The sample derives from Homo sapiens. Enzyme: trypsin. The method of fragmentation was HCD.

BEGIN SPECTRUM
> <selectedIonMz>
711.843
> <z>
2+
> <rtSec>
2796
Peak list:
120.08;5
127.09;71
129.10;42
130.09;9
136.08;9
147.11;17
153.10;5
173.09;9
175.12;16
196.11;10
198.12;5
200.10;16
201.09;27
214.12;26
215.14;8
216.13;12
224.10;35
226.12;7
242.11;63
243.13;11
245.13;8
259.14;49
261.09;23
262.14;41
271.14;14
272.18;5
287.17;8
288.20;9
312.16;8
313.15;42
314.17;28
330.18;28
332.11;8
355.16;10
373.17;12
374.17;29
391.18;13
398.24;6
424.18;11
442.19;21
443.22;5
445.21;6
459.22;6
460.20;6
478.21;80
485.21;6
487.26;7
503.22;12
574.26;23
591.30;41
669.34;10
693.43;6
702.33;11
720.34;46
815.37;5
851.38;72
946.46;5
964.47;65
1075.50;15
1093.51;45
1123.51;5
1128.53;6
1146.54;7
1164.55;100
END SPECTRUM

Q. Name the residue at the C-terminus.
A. That is lysine (K).

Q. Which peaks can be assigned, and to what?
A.
- y1 +K, 147.11
- y2 +D, 262.14
- y3 +E, 391.18
- y4 +S, 478.21
- y5 +I, 591.30
- y6 +E, 720.34
- y7 +M, 851.38
- y8 +L, 964.47
- y9 +E, 1093.51
- y10 +A, 1164.55
- b2 +[Carbamyl]-SK, 259.14
- b3 +A, 330.18
- b4 +E, 459.22
- y1-H2O, 129.10
- y1-NH3, 130.09
- y3-H2O, 373.17
- y4-H2O, 460.20
- y6-H2O, 702.33
- y8-H2O, 946.46
- y9-H2O, 1075.50
- y10-H2O, 1146.54
- b2-NH3, 242.11
- b3-NH3, 313.15
- b4-NH3, 442.19
- b7-NH3, 815.37
- AE-CO internal, 173.09
- AE internal, 201.09
- EL-CO internal, 215.14
- EL internal, 243.13
- LM internal, 245.13
- ME internal, 261.09
- AEL internal, 314.17
- SED internal, 332.11
- ELM internal, 374.17
- AELM internal, 445.21
- LMEI internal, 487.26
- ELME internal, 503.22

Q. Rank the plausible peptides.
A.
1. [Carbamyl]-SKAELMEISEDK (95%)

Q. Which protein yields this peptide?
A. Lupus La protein (SSB, P05455), residues 75 to 86.

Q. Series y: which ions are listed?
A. y1, y2, y3, y4, y5, y6, y7, y8, y9 and y10.